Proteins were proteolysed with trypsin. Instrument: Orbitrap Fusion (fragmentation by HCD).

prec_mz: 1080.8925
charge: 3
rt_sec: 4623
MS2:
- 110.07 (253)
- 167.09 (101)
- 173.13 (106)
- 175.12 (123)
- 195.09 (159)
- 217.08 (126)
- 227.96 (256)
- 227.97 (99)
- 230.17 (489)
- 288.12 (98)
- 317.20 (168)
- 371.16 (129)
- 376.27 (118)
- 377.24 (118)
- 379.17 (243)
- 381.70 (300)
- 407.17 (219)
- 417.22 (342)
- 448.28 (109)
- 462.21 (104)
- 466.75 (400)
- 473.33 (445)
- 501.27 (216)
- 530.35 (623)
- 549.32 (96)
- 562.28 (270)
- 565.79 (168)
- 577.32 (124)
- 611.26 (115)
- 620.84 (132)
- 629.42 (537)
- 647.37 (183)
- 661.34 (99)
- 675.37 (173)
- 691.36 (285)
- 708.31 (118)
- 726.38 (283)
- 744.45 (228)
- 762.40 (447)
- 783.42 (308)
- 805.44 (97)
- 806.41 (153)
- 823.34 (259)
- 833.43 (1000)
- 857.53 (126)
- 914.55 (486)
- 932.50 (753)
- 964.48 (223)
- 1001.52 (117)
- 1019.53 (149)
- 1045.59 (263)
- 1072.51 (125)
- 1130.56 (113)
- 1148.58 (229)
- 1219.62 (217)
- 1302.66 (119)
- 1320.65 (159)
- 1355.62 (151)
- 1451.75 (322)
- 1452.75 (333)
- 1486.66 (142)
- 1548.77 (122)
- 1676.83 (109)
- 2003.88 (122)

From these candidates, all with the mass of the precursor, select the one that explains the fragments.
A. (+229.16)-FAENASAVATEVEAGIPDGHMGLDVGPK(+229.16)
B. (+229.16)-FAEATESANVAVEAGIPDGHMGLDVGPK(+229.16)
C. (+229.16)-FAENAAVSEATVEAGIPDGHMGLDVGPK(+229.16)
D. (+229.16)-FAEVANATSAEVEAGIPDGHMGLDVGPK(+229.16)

The peptide is (+229.16)-FAENAAVSEATVEAGIPDGHMGLDVGPK(+229.16) (C). Matched b and y ions per candidate: 19 for A, 16 for B, 23 for C and 17 for D.

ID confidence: confident, 99%
What each peak is:
833.43	b6
932.50	b7
530.35	y3
629.42	y4
230.17	whole tag
914.55	y7
762.40	b5
473.33	y2
1452.75	y12 isotope
1451.75	y12
691.36	b4
726.38	y12²⁺
1045.59	y8
110.07	imm H
1148.58	b9
744.45	y5
407.17	PDGH internal
1219.62	b10
1320.65	b11
195.09	GH internal
1019.53	b8
857.53	y6
217.08	SE internal
577.32	b3
1548.77	b13
1302.66	b11-H2O
376.27	y1
377.24	b1
1001.52	b8-H2O
1130.56	b9-H2O
448.28	b2
1676.83	b15
167.09	GH-CO internal
288.12	SEA internal
805.44	a6
549.32	a3